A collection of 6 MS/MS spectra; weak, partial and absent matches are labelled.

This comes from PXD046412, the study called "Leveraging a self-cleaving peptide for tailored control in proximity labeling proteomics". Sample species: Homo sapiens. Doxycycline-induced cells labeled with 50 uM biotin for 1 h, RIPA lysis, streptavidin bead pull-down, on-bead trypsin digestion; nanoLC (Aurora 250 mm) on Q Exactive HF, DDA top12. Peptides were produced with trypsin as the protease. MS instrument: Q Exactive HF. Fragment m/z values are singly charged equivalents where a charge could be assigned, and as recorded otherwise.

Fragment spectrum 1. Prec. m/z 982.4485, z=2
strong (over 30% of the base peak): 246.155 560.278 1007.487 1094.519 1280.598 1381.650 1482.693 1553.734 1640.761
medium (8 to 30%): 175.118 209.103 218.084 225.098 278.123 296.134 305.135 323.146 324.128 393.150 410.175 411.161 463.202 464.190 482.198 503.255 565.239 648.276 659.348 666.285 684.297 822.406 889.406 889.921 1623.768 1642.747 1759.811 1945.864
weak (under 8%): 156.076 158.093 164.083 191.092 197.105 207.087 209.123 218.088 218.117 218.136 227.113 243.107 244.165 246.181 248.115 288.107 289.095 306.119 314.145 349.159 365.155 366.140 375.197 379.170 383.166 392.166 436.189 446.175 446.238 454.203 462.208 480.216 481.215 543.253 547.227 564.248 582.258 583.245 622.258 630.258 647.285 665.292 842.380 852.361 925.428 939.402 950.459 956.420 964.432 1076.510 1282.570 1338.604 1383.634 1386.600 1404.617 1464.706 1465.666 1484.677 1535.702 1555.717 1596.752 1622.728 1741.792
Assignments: 175.12 y1 +R | 246.16 y2 +A | 375.20 y3 +E | 446.24 y4 +A | 503.26 y5 +G | 560.28 y6 +G | 659.35 y7 +V | 822.41 y8 +Y | 950.46 y9 +Q | 1007.49 y10 +G | 1094.52 y11 +S | 1280.60 y12 +W | 1381.65 y13 +T | 1482.69 y14 +T | 1553.73 y15 +A | 1640.76 y16 +S | 889.41 y17(2+) +H | 323.15 b3 +NAH | 410.18 b4 +S | 481.22 b5 +A | 582.26 b6 +T | 956.42 b9 +TWS | 543.25 y6-17 | 1076.51 y11-18 | 1465.67 y14-17 | 1759.81 y17-18 | 305.14 b3-18 | 306.12 b3-17 | 392.17 b4-18 | 393.15 b4-17 | 463.20 b5-18 | 464.19 b5-17 | 564.25 b6-18 | 565.24 b6-17 | 665.29 b7-18 | 666.29 b7-17 | 852.36 b8-17 | 939.40 b9-17 | 1386.60 b13-17 | 158.09 a2 | 207.09 internal HS-18 | 209.10 internal AH | 225.10 internal HS | 278.12 internal AHS-18 | 296.13 internal AHS
Sequence: NAHSATTWSGQYVGGAEAR via the M+1 peak (65%) / N[Deamidated]AHSATTWSGQYVGGAEAR (25%)
A deamidated peptide is hard to tell from a heavier isotope of the unmodified one.
Species: Streptomyces avidinii

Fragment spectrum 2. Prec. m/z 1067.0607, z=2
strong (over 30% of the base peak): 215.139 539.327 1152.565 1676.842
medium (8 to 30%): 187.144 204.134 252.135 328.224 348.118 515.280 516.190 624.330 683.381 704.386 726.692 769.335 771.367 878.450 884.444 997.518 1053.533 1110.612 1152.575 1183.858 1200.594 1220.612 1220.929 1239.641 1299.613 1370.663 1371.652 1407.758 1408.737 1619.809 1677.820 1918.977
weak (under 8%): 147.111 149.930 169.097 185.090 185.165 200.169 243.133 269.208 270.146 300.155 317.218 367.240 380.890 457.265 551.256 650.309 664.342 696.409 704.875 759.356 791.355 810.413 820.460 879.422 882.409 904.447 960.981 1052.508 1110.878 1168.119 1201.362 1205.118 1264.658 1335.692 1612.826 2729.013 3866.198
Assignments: 147.11 y1 +K | 204.13 y2 +G | 317.22 y3 +L | 624.33 y6 +GSY | 771.37 y7 +M[Oxidation] | 884.44 y8 +L | 1110.61 y10 +LL | 1407.76 y13 +PAE | 704.39 y13(2+) | 1619.81 y15 +PD | 810.41 y15(2+) | 1676.84 y16 +G | 1918.98 y18 +LE | 215.14 b2 +TL | 328.22 b3 +L | 457.27 b4 +E | 187.14 a2 | 300.16 internal LEG
Sequence: TLLEGPDPAELLLM[Oxidation]GSYLGK (99%)
Modified residues: oxidation on M14 | Precursor mass error: -0.3 ppm | Explained intensity: 33% | Cleavages seen: 12 of 19

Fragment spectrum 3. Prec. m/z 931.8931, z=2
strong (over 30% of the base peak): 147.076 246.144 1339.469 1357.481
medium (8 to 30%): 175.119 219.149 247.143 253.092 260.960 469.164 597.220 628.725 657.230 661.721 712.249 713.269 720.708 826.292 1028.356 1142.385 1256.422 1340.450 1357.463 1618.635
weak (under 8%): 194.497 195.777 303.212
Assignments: 147.08 y1 +Q | 246.14 y2 +V | 253.09 b2 +HD | 469.16 b4 +SE | 597.22 b5 +Q | 712.25 b6 +D | 826.29 b7 +N | 1028.36 b9 +SD | 1142.39 b10 +N | 1256.42 b11 +N | 628.73 b11(2+) | 1357.48 b12 +T | 1339.47 b12-18 | 1340.45 b12-17 | 219.15 internal FV-28 | 247.14 internal FV
Sequence: HDSEQDNSDNNTIFVQ (99%)
Modified residues: none | Precursor mass error: +0.1 ppm | Explained intensity: 80% | Cleavages seen: 11 of 15 | Species: Homo sapiens

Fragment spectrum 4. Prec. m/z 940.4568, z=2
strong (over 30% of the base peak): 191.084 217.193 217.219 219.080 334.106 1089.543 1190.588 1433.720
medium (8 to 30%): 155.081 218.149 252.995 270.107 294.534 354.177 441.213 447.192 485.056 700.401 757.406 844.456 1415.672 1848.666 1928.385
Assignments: 218.15 y2 +AK | 700.40 y7 | 757.41 y8 +G | 844.46 y9 +S | 1089.54 y12 +SSA | 1190.59 y13 +T | 1433.72 y16 +GSV | 219.08 b2 +M[Oxidation]A | 334.11 b3 +D | 447.19 b4 +I | 155.08 b2-64 | 270.11 b3-64 | 191.08 a2 | 354.18 internal GPAQ
Sequence: M[Oxidation]ADIGSVTSSASGPAQSVAK (90%)
Modified residues: oxidation on M1 | Precursor mass error: -0.1 ppm | Explained intensity: 68% | Cleavages seen: 9 of 19 | Species: Homo sapiens

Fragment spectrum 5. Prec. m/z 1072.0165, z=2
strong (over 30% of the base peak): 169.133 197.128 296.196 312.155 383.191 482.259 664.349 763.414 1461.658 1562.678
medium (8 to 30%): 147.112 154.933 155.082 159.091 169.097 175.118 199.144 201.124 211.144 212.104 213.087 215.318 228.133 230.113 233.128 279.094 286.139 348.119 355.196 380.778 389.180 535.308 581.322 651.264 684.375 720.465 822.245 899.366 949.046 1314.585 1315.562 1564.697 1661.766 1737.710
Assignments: 147.11 y1 +K | 535.31 y5 | 664.35 y6 +E | 763.41 y7 +V | 1314.59 y11 | 1461.66 y12 +F | 1661.77 y14 +VT | 286.14 b3 +VAD | 383.19 b4 +P | 482.26 b5 +V | 581.32 b6 +V | 355.20 a4 | 296.20 internal PVV | 312.16 internal DPV
Sequence: VADPVVTFC[+119.0041]ETVVETSSLK (35%)

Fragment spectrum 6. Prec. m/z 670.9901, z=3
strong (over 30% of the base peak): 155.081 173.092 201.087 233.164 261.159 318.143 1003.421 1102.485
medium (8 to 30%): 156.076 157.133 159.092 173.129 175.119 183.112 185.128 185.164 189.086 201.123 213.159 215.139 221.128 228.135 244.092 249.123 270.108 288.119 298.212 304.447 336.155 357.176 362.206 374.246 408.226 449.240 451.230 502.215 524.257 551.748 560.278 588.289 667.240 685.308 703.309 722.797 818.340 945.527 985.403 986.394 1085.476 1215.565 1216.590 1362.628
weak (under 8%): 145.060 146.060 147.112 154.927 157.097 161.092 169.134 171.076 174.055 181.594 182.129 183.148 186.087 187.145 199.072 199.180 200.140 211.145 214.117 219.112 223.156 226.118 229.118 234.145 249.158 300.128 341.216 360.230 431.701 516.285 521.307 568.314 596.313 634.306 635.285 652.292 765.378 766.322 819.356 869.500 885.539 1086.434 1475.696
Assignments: 147.11 y1 +K | 451.23 y3 +NW[Trp->Kynurenin] | 226.12 y3(2+) | 588.29 y4 +H | 703.31 y5 +D | 818.34 y6 +D | 1003.42 y8 +GQ | 502.22 y8(2+) | 1102.49 y9 +V | 551.75 y9(2+) | 1215.57 y10 +L | 1362.63 y11 +F | 201.09 b2 +AE | 288.12 b3 +S | 685.31 y5-18 | 985.40 y8-18 | 986.39 y8-17 | 1085.48 y9-17 | 270.11 b3-18 | 173.09 a2 | 318.14 internal STF-18 | 336.16 internal STF | 360.23 internal FLV | 362.21 internal TFL | 374.25 internal LFL | 408.23 internal FLF | 449.24 internal STFL | 521.31 internal FLFL | 159.09 immonium W
Sequence: AESTFLFLVGQDDHNW[Trp->Kynurenin]K (85%)
Modified residues: oxidation to kynurenine on W16 | Precursor mass error: +0.1 ppm | Explained intensity: 47% | Cleavages seen: 11 of 16